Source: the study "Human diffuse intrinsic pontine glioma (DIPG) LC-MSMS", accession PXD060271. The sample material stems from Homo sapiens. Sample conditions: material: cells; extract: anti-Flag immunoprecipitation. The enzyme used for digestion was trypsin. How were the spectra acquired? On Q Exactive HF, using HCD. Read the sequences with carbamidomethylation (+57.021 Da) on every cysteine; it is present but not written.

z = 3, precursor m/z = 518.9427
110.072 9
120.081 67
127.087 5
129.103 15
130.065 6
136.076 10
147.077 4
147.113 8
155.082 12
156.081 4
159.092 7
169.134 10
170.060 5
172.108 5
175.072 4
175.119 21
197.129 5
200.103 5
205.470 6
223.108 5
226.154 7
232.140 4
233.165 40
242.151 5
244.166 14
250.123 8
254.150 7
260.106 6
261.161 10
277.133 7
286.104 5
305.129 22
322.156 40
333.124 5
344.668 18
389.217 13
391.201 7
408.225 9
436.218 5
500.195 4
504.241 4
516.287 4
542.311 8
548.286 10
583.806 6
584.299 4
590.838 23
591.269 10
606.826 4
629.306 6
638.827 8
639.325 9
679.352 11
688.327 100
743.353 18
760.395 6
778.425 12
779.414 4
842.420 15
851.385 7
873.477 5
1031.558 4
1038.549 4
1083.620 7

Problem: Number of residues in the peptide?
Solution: It has 14 residues.

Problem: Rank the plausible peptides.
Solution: FLQAGPVVNTHM[Oxidation]PK, probability 99%

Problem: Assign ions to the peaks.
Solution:
147.11	y1
244.17	y2
391.20	y3
629.31	y5
743.35	y6
842.42	y7
1038.55	y9
548.29	y10^2
583.81	y11^2
261.16	b2
389.22	b3
129.10	y1-H2O
226.15	y2-H2O
679.35	y6-CH4SO
778.43	y7-CH4SO
516.29	y10-CH4SO^2
638.83	y12-H2O^2
639.33	y12-NH3^2
233.17	a2
254.15	internal GPV
500.20	internal NTHM[Oxidation]
110.07	imm. H
120.08	imm. F

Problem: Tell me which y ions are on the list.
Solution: y1, y2, y3, y5, y6, y7, y9, y10 and y11.

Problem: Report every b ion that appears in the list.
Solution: b2 and b3.

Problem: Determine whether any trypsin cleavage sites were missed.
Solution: Missed cleavages: none.

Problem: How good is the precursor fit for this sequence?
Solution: Calculated m/z: 518.9414; error: +2.5 ppm.